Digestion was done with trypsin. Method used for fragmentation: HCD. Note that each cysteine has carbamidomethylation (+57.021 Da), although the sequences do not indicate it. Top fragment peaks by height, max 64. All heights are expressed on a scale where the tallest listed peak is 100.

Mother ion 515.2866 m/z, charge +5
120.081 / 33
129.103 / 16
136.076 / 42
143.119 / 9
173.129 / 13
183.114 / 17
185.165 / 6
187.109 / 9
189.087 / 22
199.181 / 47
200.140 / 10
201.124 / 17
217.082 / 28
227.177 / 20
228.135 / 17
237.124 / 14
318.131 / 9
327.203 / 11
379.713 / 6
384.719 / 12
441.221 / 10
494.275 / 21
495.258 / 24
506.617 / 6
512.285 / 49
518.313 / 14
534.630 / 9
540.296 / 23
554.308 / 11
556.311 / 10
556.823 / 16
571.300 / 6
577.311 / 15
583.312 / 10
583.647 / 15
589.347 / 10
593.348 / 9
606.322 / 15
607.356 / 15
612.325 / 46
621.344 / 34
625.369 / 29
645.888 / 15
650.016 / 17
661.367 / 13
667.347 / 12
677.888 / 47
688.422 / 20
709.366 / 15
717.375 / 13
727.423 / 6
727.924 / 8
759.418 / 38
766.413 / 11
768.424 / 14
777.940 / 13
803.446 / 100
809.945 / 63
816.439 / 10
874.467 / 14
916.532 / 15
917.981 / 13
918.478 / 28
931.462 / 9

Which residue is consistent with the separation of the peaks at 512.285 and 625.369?
gap=113.084; residue=leucine or isoleucine (L/I); residue mass=113.084

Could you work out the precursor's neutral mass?
Evaluating 5 × (m/z − 1.00728) gives 2571.397 Da.

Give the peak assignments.
y9(2+)	556.82
y10(2+)	621.34
y11(2+)	677.89
y12(2+)	759.42
y12(3+)	506.62
y13(2+)	809.95
y13(3+)	540.30
y14(2+)	874.47
y14(3+)	583.31
y15(2+)	917.98
y15(3+)	612.33
y16(3+)	650.02
b2	228.14
b3	327.20
b5	512.29
b6	625.37
y1-H2O	129.10
y10-CH4SO(2+)	589.35
y11-CH4SO(2+)	645.89
y12-CH4SO(2+)	727.42
y13-CH4SO(2+)	777.94
b5-H2O	494.28
b5-NH3	495.26
b6-H2O	607.36
a2	200.14
LS-CO internal	173.13
LS-H2O internal	183.11
SE-CO internal	189.09
LL-CO internal	199.18
LS internal	201.12
SE internal	217.08
LL internal	227.18
SET internal	318.13
Imm-Y	136.08
y14(3+)+i	583.65
y12-CH4SO(2+)+i	727.92
y15(2+)+i	918.48

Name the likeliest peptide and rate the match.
{"QVVQGLLSETYLEAHRIVKM[Oxidation]NK": "99%"}

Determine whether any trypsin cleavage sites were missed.
2, after R16 and K19.

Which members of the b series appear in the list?
b2, b3, b5 and b6.

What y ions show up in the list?
y9, y10, y11, y12, y13, y14, y15 and y16.